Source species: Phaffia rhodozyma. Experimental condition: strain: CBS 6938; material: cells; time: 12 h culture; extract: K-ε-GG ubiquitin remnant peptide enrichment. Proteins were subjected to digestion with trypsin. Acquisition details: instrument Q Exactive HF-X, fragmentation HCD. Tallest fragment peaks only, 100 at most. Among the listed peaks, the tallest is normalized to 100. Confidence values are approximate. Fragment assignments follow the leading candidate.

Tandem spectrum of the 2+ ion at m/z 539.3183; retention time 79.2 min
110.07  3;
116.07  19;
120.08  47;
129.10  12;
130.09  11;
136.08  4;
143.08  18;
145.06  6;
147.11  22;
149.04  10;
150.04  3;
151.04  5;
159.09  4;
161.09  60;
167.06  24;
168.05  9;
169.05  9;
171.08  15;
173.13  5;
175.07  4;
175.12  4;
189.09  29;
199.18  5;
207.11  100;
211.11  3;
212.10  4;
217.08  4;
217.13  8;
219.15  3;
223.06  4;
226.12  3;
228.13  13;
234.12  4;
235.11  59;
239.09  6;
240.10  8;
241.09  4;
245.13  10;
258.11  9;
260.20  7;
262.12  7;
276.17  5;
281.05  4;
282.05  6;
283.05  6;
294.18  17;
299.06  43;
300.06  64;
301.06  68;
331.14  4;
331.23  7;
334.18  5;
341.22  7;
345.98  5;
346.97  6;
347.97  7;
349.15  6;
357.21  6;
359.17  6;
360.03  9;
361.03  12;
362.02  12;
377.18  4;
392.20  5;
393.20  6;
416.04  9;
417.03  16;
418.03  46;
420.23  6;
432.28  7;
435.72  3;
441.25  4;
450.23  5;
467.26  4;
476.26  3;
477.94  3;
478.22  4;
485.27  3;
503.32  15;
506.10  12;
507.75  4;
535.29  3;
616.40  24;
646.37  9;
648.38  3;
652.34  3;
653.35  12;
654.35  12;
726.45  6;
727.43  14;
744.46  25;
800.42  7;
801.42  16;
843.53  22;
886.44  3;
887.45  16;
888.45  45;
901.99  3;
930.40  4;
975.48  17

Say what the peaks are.
120.08	imm(F)
129.10	y1-H2O
130.09	y1-NH3
147.11	y1
207.11	a2
235.11	b2
260.20	y2
331.23	y3
334.18	b3
341.22	internal VQL
357.21	internal LATA
432.28	y4
503.32	y5
616.40	y6
726.45	y7-H2O
727.43	y7-NH3
744.46	y7
801.42	b8-NH3
843.53	y8

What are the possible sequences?
- SFVQLATAIK: 0.99

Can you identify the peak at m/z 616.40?
For m/z 616.40, the assignment is y6: the last 6 residues (LATAIK), charge 1+.

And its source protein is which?
Ran GTPase-activating protein (A0A0F7SKB3), residues 290 to 299.

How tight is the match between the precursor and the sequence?
Computed m/z 539.3188, giving -0.9 ppm error.

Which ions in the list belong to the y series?
y1, y2, y3, y4, y5, y6, y7 and y8.